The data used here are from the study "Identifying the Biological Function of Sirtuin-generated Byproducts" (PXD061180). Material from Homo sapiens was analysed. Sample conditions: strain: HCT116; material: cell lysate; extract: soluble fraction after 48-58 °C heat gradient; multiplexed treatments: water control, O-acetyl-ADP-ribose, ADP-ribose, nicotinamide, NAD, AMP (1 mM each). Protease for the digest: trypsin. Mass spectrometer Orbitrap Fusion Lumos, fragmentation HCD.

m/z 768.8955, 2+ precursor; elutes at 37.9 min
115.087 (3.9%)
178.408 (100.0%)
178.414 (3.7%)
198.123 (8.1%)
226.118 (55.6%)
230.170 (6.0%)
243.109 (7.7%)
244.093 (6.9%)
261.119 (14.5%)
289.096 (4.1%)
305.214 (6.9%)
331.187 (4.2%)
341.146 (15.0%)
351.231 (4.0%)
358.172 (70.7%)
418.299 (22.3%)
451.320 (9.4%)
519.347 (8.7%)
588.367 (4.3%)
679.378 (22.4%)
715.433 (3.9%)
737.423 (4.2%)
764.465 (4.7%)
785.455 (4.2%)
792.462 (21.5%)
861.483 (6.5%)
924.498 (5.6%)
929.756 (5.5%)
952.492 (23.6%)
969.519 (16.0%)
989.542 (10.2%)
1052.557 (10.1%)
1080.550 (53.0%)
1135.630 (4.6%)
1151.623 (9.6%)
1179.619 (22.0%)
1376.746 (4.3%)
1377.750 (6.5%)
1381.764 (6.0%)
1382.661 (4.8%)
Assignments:
- y2, 261.119
- y3, 358.172
- b1, 418.299
- b2, 519.347
- b3, 679.378
- b4, 792.462
- b5, 952.492
- b6, 1080.550
- b7, 1179.619
- y2-H2O, 243.109
- y2-NH3, 244.093
- y3-NH3, 341.146
- a4, 764.465
- a5, 924.498
- a6, 1052.557
- a7, 1151.623
- internal PQ-CO, 198.123
- internal PQ, 226.118
- internal C[+57.0215]Q, 289.096
- tag ion, 305.214
Interpretation: [+304.2071]-ITC[+57.0215]LC[+57.0215]QVPQN
Confidence: 99%
Other possibilities: nothing close
Molecular formula: C58[13C]7H110N16[15N]2O20S2
Error: +0.2 ppm
Share of listed intensity explained: 65%
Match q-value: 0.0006
Precursor neutral mass: 1535.776 Da
Stretches of unproven order: Q9-N10